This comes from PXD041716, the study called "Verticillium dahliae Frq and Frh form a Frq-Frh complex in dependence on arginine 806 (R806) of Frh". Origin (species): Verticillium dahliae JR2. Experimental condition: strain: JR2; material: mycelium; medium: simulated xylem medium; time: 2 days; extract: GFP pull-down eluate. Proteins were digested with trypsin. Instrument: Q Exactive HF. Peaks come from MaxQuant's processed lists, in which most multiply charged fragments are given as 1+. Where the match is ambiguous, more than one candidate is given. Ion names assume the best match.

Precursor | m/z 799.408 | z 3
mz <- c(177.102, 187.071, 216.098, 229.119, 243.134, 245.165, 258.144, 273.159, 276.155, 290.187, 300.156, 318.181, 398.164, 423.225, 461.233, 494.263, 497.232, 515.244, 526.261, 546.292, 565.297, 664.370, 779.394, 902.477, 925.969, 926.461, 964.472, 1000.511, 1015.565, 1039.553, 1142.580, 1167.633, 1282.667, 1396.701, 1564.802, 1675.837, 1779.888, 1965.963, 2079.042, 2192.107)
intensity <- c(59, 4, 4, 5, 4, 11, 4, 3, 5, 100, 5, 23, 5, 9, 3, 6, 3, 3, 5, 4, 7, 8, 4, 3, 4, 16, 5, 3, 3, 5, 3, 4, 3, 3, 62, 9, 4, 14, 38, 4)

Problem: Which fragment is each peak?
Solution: a2 at 290.187; y14 at 1564.802; a1 at 177.102; y19 at 2079.042; b2 at 318.181; y8 at 926.461; y18 at 1965.963; y15-NH3 at 1675.837; y3 at 423.225; y6 at 664.370; y5 at 565.297; y4 at 494.263; y2 at 276.155; int. ID at 229.119; y9 at 1039.553; int. IDA at 300.156; int. PANDK at 526.261; int. PAND at 398.164; y17²⁺ at 925.969; y7 at 779.394; y16 at 1779.888; y2-H2O at 258.144; y20 at 2192.107; int. DA at 187.071; b4 at 546.292; int. SQ at 216.098; y10 at 1167.633; y12 at 1396.701; b9 at 1000.511; y11 at 1282.667

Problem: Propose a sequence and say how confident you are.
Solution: (cam)-FIIDASQPANDKIFDVAAFEK
Estimated confidence: 85%

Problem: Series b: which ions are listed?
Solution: b2, b4 and b9.

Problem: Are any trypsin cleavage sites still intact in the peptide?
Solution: The missed-cleavage count is 1, with no cut after K12.

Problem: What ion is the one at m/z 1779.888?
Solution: m/z 1779.888 is assigned as y16, that is, the last 16 residues (SQPANDKIFDVAAFEK), charge 1+.